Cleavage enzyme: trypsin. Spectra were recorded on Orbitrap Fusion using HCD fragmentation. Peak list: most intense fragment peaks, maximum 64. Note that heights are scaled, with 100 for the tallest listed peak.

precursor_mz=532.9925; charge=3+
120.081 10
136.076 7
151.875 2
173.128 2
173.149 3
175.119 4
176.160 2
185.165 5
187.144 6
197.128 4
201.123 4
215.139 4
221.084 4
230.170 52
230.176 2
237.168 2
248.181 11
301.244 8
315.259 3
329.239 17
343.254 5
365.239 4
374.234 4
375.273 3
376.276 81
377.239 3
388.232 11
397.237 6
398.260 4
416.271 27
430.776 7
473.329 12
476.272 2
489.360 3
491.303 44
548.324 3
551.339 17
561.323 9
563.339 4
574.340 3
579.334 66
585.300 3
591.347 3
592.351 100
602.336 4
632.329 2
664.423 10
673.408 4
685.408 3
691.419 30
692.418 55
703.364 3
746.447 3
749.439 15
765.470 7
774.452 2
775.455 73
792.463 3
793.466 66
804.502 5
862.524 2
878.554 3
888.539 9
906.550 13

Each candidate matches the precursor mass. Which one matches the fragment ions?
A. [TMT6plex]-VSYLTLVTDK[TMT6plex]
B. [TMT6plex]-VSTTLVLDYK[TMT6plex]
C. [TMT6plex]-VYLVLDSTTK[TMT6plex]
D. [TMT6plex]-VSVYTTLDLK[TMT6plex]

A fits best.

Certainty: near certain
Fragment matches:
m/z 376.276: y1
m/z 491.303: y2
m/z 592.351: y3
m/z 691.419: y4
m/z 804.502: y5
m/z 591.347: y8^2
m/z 329.239: b1
m/z 416.271: b2
m/z 579.334: b3
m/z 692.418: b4
m/z 793.466: b5
m/z 906.550: b6
m/z 574.340: y3-H2O
m/z 673.408: y4-H2O
m/z 398.260: b2-H2O
m/z 561.323: b3-H2O
m/z 775.455: b5-H2O
m/z 888.539: b6-H2O
m/z 301.244: a1
m/z 551.339: a3
m/z 664.423: a4
m/z 765.470: a5
m/z 878.554: a6
m/z 173.128: int(VT-CO)
m/z 187.144: int(LT-CO)
m/z 197.128: int(LT-H2O)
m/z 201.123: int(VT)
m/z 215.139: int(LT)
m/z 136.076: immonium Y
m/z 230.170: intact tag